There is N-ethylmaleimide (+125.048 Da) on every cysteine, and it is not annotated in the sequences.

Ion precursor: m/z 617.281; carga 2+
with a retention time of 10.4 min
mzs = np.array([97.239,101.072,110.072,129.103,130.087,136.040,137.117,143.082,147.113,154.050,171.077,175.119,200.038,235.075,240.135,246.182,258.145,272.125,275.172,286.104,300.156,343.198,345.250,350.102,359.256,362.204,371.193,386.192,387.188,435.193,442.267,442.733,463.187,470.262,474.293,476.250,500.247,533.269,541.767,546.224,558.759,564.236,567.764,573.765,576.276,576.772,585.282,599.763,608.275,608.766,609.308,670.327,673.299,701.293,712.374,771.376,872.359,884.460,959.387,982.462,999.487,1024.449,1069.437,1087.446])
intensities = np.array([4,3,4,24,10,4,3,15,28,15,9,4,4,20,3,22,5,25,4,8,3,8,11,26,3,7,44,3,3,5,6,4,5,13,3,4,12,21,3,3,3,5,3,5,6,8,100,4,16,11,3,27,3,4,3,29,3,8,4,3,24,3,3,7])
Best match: SM[+15.9949]DLTHGNSQK (almost certain)
Formula: C48H80N16O20S
Calculated mass: 1232.5456 Da
Share of listed intensity explained: 67%
Bonds covered: 10 of 10
Species: Drosophila melanogaster
Observed mass: 1232.547 Da
Peak labels:
147.113,y1
275.172,y2
362.204,y3
476.250,y4
533.269,y5
670.327,y6
771.376,y7
386.192,y7++
884.460,y8
442.733,y8++
999.487,y9
500.247,y9++
573.765,y10++
235.075,b2
350.102,b3
463.187,b4
564.236,b5
701.293,b6
872.359,b8
959.387,b9
1087.446,b10
129.103,y1-H2O
130.087,y1-NH3
258.145,y2-NH3
982.462,y9-NH3
541.767,y10-CH4SO++
171.077,b2-CH4SO
286.104,b3-CH4SO
546.224,b5-H2O
1069.437,b10-H2O
435.193,a4
673.299,a6
585.282,p-CH4SO++
608.275,p-H2O++
608.766,p-NH3++
101.072,immonium Q
110.072,immonium H

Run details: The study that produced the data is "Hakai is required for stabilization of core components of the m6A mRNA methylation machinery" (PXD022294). The biological source of the sample is Drosophila melanogaster. The proteins were cleaved with trypsin. Fragmentation by HCD; spectra measured on Q Exactive Plus.